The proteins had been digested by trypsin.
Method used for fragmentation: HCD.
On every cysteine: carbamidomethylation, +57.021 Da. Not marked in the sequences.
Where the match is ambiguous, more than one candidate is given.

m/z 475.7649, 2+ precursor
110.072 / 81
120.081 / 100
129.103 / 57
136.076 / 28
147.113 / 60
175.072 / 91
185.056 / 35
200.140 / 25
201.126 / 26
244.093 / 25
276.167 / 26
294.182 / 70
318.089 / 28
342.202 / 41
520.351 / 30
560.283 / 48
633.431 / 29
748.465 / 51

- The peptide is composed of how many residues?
  Length: 8 residues.

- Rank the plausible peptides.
  - DSDILIFK | 99%

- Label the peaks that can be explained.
  120.081 [imm(F)] | 129.103 [y1-H2O] | 147.113 [y1] | 175.072 [a2] | 185.056 [b2-H2O] | 294.182 [y2] | 318.089 [b3] | 342.202 [internal-DIL] | 520.351 [y4] | 633.431 [y5] | 748.465 [y6]

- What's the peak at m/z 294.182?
  Assignment for m/z 294.182: y2, i.e. the last 2 residues (FK), charge 1+.

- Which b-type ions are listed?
  b3.

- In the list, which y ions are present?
  y1, y2, y4, y5 and y6.

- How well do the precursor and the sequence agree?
  m/z calculated: 475.7633. Resulting error: +3.4 ppm.